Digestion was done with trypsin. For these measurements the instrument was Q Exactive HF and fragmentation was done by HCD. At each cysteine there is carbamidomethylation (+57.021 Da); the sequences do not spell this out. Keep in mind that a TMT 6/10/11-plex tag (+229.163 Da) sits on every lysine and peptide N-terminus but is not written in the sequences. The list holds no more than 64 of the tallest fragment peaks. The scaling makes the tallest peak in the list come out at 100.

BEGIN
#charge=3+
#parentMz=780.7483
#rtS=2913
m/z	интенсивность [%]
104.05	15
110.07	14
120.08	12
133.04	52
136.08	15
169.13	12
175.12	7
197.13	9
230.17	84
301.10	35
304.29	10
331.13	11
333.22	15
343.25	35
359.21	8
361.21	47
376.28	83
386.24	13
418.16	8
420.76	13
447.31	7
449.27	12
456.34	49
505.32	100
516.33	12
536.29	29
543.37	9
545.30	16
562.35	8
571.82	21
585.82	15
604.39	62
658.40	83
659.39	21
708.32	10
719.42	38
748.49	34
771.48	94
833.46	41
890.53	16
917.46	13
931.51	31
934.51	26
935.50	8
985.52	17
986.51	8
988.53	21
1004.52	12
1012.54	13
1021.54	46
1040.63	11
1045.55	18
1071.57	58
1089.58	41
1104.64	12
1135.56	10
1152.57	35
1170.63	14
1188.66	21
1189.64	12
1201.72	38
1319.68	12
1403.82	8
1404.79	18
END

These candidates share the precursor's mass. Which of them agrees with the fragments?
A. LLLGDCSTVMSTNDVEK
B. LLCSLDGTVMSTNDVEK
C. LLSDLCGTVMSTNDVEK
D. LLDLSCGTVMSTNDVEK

C = LLSDLCGTVMSTNDVEK. Looking at matched b and y ions, we get 14 for A, 15 for B, 18 for C and 16 for D.

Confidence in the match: 99%
Fragment annotation:
104.05 → immonium M
133.04 → immonium C(cam)
230.17 → cleaved tag
331.13 → TND internal
343.25 → b1
376.28 → y1
418.16 → STND internal
456.34 → b2
505.32 → y2
543.37 → b3
604.39 → y3
658.40 → b4
719.42 → y4
771.48 → b5
833.46 → y5
931.51 → b6
934.51 → y6
988.53 → b7
1004.52 → y7-NH3
1021.54 → y7
1071.57 → b8-H2O
1089.58 → b8
1135.56 → y8-NH3
1152.57 → y8
1170.63 → b9-H2O
1188.66 → b9
1319.68 → b10